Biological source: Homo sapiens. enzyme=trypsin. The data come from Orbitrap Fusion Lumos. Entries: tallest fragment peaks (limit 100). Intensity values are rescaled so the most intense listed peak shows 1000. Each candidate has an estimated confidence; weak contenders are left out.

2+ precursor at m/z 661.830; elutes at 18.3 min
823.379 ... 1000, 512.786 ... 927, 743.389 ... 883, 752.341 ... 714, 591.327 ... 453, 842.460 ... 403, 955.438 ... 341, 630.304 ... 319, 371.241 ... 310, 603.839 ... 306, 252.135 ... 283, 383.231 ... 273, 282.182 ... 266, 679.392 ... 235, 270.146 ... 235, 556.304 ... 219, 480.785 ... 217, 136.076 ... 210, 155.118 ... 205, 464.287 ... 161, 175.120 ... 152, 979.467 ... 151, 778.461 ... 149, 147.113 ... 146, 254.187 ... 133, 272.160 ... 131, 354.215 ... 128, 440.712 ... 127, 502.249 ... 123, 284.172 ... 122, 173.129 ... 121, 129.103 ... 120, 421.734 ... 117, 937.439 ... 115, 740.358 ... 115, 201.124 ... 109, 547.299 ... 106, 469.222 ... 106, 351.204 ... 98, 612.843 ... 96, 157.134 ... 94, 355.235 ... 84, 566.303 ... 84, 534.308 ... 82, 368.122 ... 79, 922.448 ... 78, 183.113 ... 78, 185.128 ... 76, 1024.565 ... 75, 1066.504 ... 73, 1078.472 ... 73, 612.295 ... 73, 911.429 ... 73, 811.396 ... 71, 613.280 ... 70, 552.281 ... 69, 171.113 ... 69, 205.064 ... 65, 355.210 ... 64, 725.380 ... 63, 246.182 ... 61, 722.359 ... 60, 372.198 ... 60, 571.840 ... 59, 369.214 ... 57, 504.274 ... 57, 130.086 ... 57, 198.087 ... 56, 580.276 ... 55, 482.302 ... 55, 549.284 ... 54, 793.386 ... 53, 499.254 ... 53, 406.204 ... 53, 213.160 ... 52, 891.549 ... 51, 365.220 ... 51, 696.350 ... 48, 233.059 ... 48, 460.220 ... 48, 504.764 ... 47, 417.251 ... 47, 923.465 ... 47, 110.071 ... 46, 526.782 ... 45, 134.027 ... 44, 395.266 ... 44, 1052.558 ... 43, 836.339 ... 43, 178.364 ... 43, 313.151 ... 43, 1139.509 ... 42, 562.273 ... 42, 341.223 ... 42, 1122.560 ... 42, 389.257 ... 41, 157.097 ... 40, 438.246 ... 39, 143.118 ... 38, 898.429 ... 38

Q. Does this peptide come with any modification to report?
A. The answer is yes: phosphorylation on S3 and oxidation on M8.

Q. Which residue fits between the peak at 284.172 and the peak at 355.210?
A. The gap is 71.038, which matches alanine (A), residue mass 71.037.

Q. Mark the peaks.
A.
* 147.113 = y1+ +K
* 284.172 = y2+ +H
* 355.210 = y3+ +A
* 502.249 = y4+ +M(ox)
* 630.304 = y5+ +Q
* 743.389 = y6+ +I
* 372.198 = y6++
* 842.460 = y7+ +V
* 421.734 = y7++
* 201.124 = b2+ +LS
* 368.122 = b3+ +S(ph)
* 580.276 = b5+ +LV
* 129.103 = y1-H2O+
* 130.086 = y1-NH3+
* 438.246 = y4-CH4SO+
* 566.303 = y5-CH4SO+
* 613.280 = y5-NH3+
* 679.392 = y6-CH4SO+
* 778.461 = y7-CH4SO+
* 891.549 = y8-CH4SO+
* 1024.565 = y9-H3PO4+
* 512.786 = y9-H3PO4++
* 556.304 = y10-H3PO4++
* 183.113 = b2-H2O+
* 270.146 = b3-H3PO4+
* 383.231 = b4-H3PO4+
* 482.302 = b5-H3PO4+
* 173.129 = a2+
* 552.281 = a5+
* 612.843 = precursor-H3PO4++
* 460.220 = IQM(ox)A internal
* 110.071 = immonium H

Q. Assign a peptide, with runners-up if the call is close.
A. LSS(ph)LVIQM(ox)AHK - confident, 98%

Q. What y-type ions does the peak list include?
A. y1, y2, y3, y4, y5, y6 and y7.